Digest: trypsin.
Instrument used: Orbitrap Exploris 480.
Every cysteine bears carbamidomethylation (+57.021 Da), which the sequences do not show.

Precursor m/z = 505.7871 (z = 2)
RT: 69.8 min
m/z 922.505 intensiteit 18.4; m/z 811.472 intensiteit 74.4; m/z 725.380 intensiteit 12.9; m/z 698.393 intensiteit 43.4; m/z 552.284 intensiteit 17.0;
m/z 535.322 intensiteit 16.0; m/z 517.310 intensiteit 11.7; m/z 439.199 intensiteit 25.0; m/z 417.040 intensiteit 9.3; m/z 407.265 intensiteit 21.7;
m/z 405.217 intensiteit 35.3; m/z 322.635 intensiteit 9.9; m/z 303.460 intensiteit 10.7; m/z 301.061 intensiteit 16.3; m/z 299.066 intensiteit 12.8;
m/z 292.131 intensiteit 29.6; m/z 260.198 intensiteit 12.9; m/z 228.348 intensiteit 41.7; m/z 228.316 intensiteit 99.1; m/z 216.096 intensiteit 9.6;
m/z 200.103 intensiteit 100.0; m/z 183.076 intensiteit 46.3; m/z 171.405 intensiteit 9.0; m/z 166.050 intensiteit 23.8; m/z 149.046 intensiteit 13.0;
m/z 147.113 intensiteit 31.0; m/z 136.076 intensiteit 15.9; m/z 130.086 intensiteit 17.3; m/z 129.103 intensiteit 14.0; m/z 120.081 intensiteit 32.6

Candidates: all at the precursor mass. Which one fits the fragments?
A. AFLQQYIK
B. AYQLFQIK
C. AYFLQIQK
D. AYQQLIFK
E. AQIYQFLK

Option E, AQIYQFLK.

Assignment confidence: 99%
Assignments: 200.103 (b2), 811.472 (y6), 183.076 (b2-NH3), 698.393 (y5), 405.217 (internal QIY), 120.081 (F immonium), 147.113 (y1), 292.131 (internal YQ), 439.199 (internal YQF), 407.265 (y3), 922.505 (y7-NH3), 130.086 (y1-NH3), 552.284 (internal IYQF), 535.322 (y4), 136.076 (Y immonium), 129.103 (y1-H2O), 260.198 (y2)